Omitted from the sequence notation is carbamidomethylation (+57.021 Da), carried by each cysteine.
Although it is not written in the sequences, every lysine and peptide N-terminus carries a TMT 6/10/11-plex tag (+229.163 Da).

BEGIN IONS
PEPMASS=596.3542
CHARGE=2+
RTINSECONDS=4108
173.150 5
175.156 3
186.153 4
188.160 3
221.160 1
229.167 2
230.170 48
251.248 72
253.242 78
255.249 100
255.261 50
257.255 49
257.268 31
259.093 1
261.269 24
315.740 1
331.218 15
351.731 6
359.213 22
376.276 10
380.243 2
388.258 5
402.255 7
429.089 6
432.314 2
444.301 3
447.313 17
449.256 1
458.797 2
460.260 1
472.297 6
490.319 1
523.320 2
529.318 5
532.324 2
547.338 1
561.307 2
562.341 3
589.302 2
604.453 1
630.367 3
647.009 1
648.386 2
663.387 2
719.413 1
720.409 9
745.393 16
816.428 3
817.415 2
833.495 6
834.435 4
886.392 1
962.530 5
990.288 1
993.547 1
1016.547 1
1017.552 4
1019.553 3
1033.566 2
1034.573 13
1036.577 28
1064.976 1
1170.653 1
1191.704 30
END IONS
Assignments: 376.276 y(1); 447.313 y(2); 562.341 y(3); 663.387 y(4); 720.409 y(5); 833.495 y(6); 359.213 b(1); 472.297 b(2); 529.318 b(3); 630.367 b(4); 745.393 b(5); 816.428 b(6); 331.218 a(1); 444.301 a(2); 1191.704 parent; 230.170 cleaved tag
Match: EIGTDAK
Est. probability: 98%
Mass error: +2.2 ppm; Matched intensity: 27%; Protein match: Endoplasmic reticulum transmembrane protein (A0A3Q2CSF8); Protein's organism: Cyprinodon variegatus

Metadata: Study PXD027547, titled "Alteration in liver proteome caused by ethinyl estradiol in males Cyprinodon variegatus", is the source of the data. Species sampled: Cyprinodon variegatus. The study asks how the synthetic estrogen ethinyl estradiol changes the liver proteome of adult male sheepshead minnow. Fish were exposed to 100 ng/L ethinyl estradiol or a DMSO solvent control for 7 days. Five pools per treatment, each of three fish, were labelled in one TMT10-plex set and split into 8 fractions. Experimental condition: run type: fraction series; material: liver; sex: male; TMT mix: 5 ethinyl estradiol 100 ng/L pools and 5 solvent control (DMSO) pools; time: 7 days exposure. For digestion, trypsin was used. The mass spectrometer was LTQ Orbitrap Elite.